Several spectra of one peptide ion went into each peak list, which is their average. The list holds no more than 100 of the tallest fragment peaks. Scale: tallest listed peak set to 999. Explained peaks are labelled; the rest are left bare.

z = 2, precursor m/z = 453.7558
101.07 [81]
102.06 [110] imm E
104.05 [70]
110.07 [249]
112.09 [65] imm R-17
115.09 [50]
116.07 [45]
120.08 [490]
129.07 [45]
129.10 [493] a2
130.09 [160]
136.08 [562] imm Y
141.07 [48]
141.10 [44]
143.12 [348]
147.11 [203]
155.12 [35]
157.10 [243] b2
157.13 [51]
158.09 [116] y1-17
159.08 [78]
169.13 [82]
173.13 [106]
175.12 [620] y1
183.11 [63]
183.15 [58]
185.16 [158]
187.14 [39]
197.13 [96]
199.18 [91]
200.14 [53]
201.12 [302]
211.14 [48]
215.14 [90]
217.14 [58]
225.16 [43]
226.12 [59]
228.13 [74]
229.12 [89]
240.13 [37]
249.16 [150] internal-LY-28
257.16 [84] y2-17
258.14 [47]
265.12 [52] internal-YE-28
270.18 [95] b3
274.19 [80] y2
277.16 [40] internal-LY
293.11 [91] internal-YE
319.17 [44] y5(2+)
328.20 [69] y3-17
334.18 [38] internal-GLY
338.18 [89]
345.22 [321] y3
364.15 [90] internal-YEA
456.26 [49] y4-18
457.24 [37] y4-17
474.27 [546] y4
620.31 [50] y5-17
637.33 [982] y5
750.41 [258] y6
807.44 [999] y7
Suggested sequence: VGLYEAVR (confident, 99%)
PTMs: none; Formula: C41H67N11O12; Calculated monoisotopic mass: 905.4971 Da; Explained intensity: 63%; Backbone bonds with an ion: 7 of 7; Order not shown by the fragments: none

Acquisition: Sample: Escherichia coli. Fragmentation type: HCD.